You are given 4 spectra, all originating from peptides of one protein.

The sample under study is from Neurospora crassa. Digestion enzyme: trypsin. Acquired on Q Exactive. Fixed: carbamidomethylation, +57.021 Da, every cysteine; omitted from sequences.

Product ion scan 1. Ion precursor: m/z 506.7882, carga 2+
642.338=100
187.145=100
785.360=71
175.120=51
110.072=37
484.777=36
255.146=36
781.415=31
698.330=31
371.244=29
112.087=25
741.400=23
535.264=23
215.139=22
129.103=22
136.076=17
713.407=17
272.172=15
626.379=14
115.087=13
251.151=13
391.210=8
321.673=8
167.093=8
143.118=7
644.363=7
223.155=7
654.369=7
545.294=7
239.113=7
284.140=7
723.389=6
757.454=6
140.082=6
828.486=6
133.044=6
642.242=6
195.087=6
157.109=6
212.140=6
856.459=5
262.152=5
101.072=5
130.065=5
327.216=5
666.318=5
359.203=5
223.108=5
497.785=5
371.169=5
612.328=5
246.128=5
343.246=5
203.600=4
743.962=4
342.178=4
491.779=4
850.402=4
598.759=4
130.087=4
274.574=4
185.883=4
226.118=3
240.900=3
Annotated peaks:
175.12	y1
272.17	y2
359.20	y3
642.34	y5
321.67	y5^2
215.14	b2
371.24	b3
654.37	b5
741.40	b6
157.11	y1-18
255.15	y2-17
342.18	y3-17
781.42	y6-17
391.21	y6-17^2
723.39	b6-18
187.15	a2
343.25	a3
626.38	a5
713.41	a6
497.79	precursor-18^2
284.14	int(PW)
371.17	int(PWS)
112.09	Imm-R-17
Peptide: TIRPWSPR
Assignment confidence: 99%

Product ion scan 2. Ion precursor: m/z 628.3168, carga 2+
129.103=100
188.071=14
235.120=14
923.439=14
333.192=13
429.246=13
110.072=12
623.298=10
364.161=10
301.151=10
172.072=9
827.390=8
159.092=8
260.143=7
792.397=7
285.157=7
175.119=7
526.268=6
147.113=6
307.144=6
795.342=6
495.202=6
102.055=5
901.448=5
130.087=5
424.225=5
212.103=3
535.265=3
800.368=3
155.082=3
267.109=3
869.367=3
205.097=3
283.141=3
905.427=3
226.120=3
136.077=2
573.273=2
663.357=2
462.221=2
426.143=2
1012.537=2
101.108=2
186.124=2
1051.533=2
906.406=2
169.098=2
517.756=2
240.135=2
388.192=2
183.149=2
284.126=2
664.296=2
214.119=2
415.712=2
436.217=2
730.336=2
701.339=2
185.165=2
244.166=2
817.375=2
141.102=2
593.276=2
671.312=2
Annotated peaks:
205.10	y1
333.19	y2
593.28	y4
730.34	y5
827.39	y6
186.12	b2
301.15	b3
429.25	b4
663.36	b6
792.40	b7
923.44	b8
462.22	b8^2
1051.53	b9
526.27	b9^2
169.10	b2-17
283.14	b3-18
284.13	b3-17
388.19	b7-17^2
905.43	b8-18
906.41	b8-17
517.76	b9-17^2
101.11	a1
364.16	int(PHE)
495.20	int(PHEM)
623.30	int(PHEMK)
102.06	Imm-E
110.07	Imm-H
159.09	Imm-W
Peptide: KGDKPHEMKW
Assignment confidence: 99%

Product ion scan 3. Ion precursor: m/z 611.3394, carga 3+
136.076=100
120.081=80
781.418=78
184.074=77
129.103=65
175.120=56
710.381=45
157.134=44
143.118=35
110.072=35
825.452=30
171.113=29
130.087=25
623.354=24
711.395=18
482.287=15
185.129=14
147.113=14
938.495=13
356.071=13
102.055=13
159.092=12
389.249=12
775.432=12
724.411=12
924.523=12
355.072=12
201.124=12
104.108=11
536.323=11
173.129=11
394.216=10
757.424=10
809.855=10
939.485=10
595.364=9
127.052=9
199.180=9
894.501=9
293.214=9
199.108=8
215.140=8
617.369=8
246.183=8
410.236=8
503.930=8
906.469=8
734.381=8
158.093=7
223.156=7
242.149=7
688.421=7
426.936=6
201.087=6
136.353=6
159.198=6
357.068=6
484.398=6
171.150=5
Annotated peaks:
175.12	y1
389.25	y3
536.32	y4
623.35	y5
710.38	y6
781.42	y7
894.50	y8
617.37	b5
775.43	b7
938.50	b8
158.09	y1-17
757.42	b7-18
157.13	int(LA-28)
185.13	int(LA)
215.14	int(TL)
102.06	Imm-E
120.08	Imm-F
136.08	Imm-Y
Peptide: KVEFLASYLASSFTLR
Assignment confidence: 99%

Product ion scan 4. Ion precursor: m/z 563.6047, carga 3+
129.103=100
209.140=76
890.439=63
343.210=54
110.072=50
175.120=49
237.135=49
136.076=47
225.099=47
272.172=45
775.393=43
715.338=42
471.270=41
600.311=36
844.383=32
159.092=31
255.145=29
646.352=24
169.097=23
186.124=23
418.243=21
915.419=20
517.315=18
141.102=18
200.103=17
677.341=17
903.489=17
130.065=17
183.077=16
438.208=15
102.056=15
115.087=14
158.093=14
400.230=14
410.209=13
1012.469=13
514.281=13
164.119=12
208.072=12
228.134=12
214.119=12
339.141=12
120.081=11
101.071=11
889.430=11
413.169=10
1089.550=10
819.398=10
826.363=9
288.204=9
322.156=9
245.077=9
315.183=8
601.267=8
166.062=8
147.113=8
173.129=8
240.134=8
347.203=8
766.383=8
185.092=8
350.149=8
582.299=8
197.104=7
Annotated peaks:
175.12	y1
272.17	y2
400.23	y3
471.27	y4
600.31	y5
715.34	y6
844.38	y7
915.42	y8
1012.47	y9
200.10	b2
514.28	b4
677.34	b5
158.09	y1-17
255.15	y2-17
582.30	y5-18
826.36	y7-18
183.08	b2-17
601.27	b10-17^2
413.17	int(PAED)
101.07	Imm-Q
102.06	Imm-E
136.08	Imm-Y
159.09	Imm-W
Peptide: AQKWYPAEDEAQPR
Assignment confidence: 99%

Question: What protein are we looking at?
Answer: 60S ribosomal protein L6 (NCU02707, Q7SH22).

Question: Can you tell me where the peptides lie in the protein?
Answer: AQKWYPAEDEAQPR (26-39), TIRPWSPR (44-51), KVEFLASYLASSFTLR (177-192), KGDKPHEMKW (193-202).

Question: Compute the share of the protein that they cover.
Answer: That is 48 of 202 residues, so 24%.